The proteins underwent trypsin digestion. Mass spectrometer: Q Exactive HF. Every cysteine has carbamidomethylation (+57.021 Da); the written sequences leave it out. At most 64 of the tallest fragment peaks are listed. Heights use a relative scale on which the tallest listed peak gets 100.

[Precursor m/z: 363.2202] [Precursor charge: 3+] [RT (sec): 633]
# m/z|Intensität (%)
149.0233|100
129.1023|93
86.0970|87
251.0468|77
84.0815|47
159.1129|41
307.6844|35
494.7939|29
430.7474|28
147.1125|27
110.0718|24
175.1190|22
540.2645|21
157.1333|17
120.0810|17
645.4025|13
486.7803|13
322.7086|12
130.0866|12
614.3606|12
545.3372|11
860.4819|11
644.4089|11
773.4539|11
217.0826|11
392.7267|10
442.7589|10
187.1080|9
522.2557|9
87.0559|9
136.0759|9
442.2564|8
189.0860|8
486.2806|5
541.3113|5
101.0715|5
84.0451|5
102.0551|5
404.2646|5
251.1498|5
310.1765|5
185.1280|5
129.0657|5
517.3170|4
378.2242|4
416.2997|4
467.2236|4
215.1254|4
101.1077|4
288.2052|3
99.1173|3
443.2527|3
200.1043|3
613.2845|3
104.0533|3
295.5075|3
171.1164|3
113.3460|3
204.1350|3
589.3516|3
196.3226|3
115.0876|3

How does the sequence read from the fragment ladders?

Charge 3+ and m/z 363.2202 put the neutral mass of the precursor at 1086.639 Da.

y series, reading in from the C-terminus, initial value water plus a proton (19.018):
y1 175.1190: +156.1012 = R
y2 288.2052: +113.0862 = L/I
y3 416.2997: +128.0945 = K
y4 545.3372: +129.0375 = E
y5 644.4089: +99.0717 = V
y6 773.4539: +129.0450 = E
y7 860.4819: +87.0280 = S
MH+ exceeds the last y ion by 227.16, corresponding to perhaps K + V (order unknown)

Result: {227.16}SEVEKLR, incomplete where a mass is shown. L stands for leucine or isoleucine, which have the same mass.

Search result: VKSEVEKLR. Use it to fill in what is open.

VK weighs 227.163, for the gap of 227.16.
The whole peptide comes to 1086.640 Da, against 1086.639 measured.

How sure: 0.99
Marked peaks:
84.0451	immonium E-H2O
84.0815	immonium K-NH3
86.0970	immonium L/I
101.1077	immonium K
102.0551	immonium E
175.1190	y1
288.2052	y2
322.7086	y5²⁺
378.2242	y6-H2O²⁺
416.2997	y3
430.7474	y7²⁺
486.2806	y8-NH3²⁺
494.7939	y8²⁺
545.3372	y4
644.4089	y5
773.4539	y6
860.4819	y7